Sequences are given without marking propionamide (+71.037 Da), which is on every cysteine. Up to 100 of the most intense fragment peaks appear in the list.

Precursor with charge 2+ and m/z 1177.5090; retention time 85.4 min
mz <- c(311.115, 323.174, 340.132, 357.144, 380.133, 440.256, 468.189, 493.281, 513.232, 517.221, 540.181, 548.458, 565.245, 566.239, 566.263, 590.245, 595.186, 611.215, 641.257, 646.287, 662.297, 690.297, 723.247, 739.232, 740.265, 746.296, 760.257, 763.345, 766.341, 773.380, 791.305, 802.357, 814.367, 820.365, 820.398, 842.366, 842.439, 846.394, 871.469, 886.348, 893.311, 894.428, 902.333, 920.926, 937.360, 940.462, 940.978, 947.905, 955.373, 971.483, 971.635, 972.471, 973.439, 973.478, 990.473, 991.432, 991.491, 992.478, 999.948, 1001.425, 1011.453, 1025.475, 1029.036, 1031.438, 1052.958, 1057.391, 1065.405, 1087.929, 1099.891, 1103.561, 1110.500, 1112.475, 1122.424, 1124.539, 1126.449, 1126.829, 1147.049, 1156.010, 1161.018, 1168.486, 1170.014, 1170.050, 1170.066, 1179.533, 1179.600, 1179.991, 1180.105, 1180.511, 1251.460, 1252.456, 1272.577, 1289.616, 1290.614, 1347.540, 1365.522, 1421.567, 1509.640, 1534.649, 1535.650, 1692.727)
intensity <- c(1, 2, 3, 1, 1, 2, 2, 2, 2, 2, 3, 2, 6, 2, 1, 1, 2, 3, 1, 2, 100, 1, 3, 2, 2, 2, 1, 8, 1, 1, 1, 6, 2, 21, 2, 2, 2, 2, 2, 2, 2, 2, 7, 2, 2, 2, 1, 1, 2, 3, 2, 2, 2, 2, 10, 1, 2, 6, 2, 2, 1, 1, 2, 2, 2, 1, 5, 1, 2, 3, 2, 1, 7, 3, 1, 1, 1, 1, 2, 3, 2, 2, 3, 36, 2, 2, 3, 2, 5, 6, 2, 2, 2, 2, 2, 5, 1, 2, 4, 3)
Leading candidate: NYM[+15.9949]DAQYYGEIGIGTPPQCF
Reliability: confident
Modified residues: oxidation on M3; Error: +0.1 ppm; Explained intensity: 58%; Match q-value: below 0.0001; Organism: Homo sapiens; Observed mass: 2353.003 Da; Cleavage: one end was not made by the enzyme; Residues the ladder does not order: N1-D4, Q6-Y7, C19-F20
What each peak is:
  662.297 y5
  820.365 y7
  990.473 y9
  763.345 y6
  902.333 b7
  1122.424 b9
  565.245 y4
  802.357 y7-H2O
  1252.456 b10 isotope
  1251.460 b10
  1421.567 b12
  1065.405 b8
  1535.650 b13 isotope
  1692.727 b15
  340.132 y2
  540.181 b4
  1103.561 y10
  611.215 b5
  973.478 y9-H2O isotope
  1534.649 b13
  972.471 y9-H2O
  323.174 int(PPQ)
  1347.540 b11-NH3
  1290.614 y12 isotope
  1289.616 y12
  973.439 y9-NH3
  468.189 y3
  1272.577 y12-NH3

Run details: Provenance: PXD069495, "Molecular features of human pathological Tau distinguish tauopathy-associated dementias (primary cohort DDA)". The analysed material came from Homo sapiens. Sample conditions: material: cerebral cortex; clinical group: chronic traumatic encephalopathy; extract: sarkosyl-insoluble fraction. For digestion, trypsin was used. Mass spectrometer used: timsTOF Pro.